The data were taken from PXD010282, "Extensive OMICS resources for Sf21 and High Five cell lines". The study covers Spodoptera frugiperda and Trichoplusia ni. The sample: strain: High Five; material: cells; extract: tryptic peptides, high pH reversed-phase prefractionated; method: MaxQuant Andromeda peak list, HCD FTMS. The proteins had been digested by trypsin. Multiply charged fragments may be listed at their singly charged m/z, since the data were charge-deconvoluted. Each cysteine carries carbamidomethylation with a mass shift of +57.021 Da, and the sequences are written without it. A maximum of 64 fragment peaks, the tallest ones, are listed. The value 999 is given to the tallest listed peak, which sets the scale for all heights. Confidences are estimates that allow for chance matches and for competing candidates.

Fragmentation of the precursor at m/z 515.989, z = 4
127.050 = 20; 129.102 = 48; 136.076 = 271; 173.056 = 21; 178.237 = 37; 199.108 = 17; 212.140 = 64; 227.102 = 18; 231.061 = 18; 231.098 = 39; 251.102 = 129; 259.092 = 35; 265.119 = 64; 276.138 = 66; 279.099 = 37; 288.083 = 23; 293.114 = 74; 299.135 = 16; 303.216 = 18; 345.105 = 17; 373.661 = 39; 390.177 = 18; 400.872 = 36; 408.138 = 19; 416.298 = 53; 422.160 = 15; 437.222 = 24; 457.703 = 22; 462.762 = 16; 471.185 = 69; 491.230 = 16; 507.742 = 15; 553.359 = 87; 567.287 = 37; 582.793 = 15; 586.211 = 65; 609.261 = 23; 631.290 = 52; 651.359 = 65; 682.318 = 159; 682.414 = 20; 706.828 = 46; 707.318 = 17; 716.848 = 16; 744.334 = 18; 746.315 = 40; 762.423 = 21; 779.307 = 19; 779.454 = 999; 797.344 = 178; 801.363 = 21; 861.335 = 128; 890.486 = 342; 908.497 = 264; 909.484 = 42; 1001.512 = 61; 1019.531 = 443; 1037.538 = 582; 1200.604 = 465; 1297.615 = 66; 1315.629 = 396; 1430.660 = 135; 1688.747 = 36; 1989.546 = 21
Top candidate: M[+15.9949]KPSGGGDDYEEPEHLRK
Confidence: confident
Next best: none in contention
Matched intensity: 91%; Bond coverage: 12 of 17; Organism: Trichoplusia ni
Assigned peaks:
y6 779.454
y8 1037.538
y9 1200.604
y8-H2O 1019.531
y10 1315.629
y7-H2O 890.486
imm Y 136.076
y7 908.497
b9-CH4SO 797.344
b8-CH4SO 682.318
y11 1430.660
int(DY-CO) 251.102
b9 861.335
y4 553.359
int(YE) 293.114
int(PSGGGD) 471.185
b2 276.138
y10-H2O 1297.615
b2-CH4SO 212.140
int(YE-CO) 265.119
y3 416.298
b7 631.290
y1-H2O 129.102
y11-H2O²⁺ 706.828
b8 746.315
b8²⁺ 373.661
int(EE-CO) 231.098
b7-CH4SO 567.287
int(DY) 279.099
y9³⁺ 400.872
y15 1688.747
int(EE) 259.092
int(GDD) 288.083
int(GD) 173.056
y14²⁺ 801.363
y6-NH3 762.423
int(DYE) 408.138
y2 303.216
int(EP) 227.102
int(DD) 231.061
y11-NH3²⁺ 707.318
int(EP-CO) 199.108
int(GGDD) 345.105
int(PSGG) 299.135